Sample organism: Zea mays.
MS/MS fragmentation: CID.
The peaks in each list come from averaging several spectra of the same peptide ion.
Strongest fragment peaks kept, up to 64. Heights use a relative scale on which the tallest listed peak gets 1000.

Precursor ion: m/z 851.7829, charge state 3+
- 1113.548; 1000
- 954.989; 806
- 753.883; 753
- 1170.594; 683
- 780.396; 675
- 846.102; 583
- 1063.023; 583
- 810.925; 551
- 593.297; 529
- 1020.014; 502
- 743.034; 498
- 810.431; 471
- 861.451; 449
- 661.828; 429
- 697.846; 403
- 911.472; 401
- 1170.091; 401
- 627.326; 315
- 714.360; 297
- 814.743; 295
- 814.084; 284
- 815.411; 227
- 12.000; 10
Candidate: ITITSESTTIIAHPSMRPEIEAR
ID confidence: 90%
Modified residues: none; Chemical formula: C109H185N31O37S; Order not shown by the fragments: S5-E6, I11-A12, P14-R17, P18-R23
Ion assignments: y6 = 714.360 | y10^2 = 593.297 | y11^2 = 661.828 | y13^2 = 753.883 | y14^2 = 810.431 | y16^2 = 911.472 | y17^2 = 954.989 | y19^2 = 1063.023 | y20^2 = 1113.548 | y21^2 = 1170.091 | y21^3 = 780.396 | y22^3 = 814.084 | b6-H2O = 627.326 | b8-H2O = 815.411 | p-NH3^3 = 846.102 | y14^2 M+1 = 810.925 | y21^2 M+1 = 1170.594